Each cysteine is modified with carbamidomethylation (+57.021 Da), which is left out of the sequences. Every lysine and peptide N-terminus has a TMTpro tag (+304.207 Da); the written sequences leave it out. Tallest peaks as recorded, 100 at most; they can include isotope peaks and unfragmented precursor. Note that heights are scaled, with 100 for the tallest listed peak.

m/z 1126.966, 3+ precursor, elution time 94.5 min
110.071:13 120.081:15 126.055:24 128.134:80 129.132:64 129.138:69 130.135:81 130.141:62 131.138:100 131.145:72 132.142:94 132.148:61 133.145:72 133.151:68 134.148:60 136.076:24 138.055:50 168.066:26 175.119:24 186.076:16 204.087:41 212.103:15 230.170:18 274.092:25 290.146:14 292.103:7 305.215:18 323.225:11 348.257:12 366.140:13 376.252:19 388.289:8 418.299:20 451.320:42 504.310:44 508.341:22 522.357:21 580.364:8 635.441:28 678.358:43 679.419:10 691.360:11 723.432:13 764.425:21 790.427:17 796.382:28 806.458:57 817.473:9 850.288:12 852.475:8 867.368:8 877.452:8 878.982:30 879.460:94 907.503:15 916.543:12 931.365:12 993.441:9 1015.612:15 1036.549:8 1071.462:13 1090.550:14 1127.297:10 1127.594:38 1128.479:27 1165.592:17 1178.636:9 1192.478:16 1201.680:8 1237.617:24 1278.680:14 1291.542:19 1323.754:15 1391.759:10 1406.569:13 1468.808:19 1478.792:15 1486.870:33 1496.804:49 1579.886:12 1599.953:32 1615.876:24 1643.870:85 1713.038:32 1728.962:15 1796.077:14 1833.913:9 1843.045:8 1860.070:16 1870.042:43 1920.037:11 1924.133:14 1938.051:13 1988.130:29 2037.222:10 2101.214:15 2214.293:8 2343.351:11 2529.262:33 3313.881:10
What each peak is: [(451.320, "y1"), (580.364, "y2"), (806.458, "y4"), (907.503, "y5"), (1036.549, "y6"), (1165.592, "y7"), (1278.680, "y8"), (1391.759, "y9"), (790.427, "y17+++"), (418.299, "b1"), (679.419, "b6++"), (1486.870, "b7"), (1599.953, "b8"), (1713.038, "b9"), (1860.070, "b10"), (1988.130, "b11"), (2101.214, "b12"), (2214.293, "b13"), (2343.351, "b14"), (1796.077, "b10-CH4SO"), (1843.045, "b10-NH3"), (1924.133, "b11-CH4SO"), (2037.222, "b12-CH4SO"), (110.071, "Imm-H"), (305.215, "cleaved tag"), (128.134, "tag reporter"), (129.132, "tag reporter"), (129.138, "tag reporter"), (130.135, "tag reporter"), (130.141, "tag reporter"), (131.138, "tag reporter"), (131.145, "tag reporter"), (132.142, "tag reporter"), (132.148, "tag reporter"), (133.145, "tag reporter"), (133.151, "tag reporter"), (134.148, "tag reporter")]
Assignment: ICKPLHELIM(+15.99)QLLEETPEEK
How sure: very strong
Not ruled out: none close
Modified residues: oxidation on M10
Chemical formula: C132[13C]21H255N29[15N]6O44S2
Backbone bonds with an ion: 15 of 19
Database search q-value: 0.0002
Source protein: Platelet-activating factor acetylhydrolase IB subunit alpha2 (Pafah1b2, O35264)
Taxon: Rattus norvegicus
Measured neutral mass: 3377.876 Da

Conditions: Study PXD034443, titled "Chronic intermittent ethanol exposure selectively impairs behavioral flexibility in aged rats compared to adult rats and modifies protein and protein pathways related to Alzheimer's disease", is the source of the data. The sample was taken from Rattus norvegicus. Recorded for this sample: material: hippocampus; time: aged (70 weeks old at start); tmt mix: ethanol gavage and water gavage rats; fraction: 14. Digestion was done with trypsin. The mass spectrometer was Q Exactive HF.